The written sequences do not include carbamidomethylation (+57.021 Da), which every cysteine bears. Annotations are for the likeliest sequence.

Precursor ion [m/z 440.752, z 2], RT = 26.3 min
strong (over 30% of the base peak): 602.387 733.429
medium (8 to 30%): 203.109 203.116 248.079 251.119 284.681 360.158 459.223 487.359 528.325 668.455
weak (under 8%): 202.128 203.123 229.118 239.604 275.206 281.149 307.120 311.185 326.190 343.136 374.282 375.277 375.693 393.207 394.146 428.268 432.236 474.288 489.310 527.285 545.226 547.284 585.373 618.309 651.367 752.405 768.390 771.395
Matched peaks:
- 275.21: y2 +KK
- 374.28: y3 +V
- 487.36: y4 +L
- 602.39: y5 +D
- 733.43: y6 +M
- 394.15: b3 +FMD
- 251.12: a2
- 432.24: precursor-NH3^2
- 229.12: DL internal
- 360.16: MDL internal
ID: FMDLVKK
Estimated confidence: high
Modifications: none | Formula: C41H69N9O10S | Matched intensity: 63% | Bonds covered: 5 of 6 | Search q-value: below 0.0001 | Neutral mass: 879.489 Da

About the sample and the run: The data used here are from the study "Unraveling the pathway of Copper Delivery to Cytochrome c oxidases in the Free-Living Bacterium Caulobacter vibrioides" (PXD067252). Derived from Caulobacter vibrioides NA1000. The sample: strain: NA1000; material: whole cells. Proteolysis was carried out with trypsin. Data were collected on timsTOF Pro.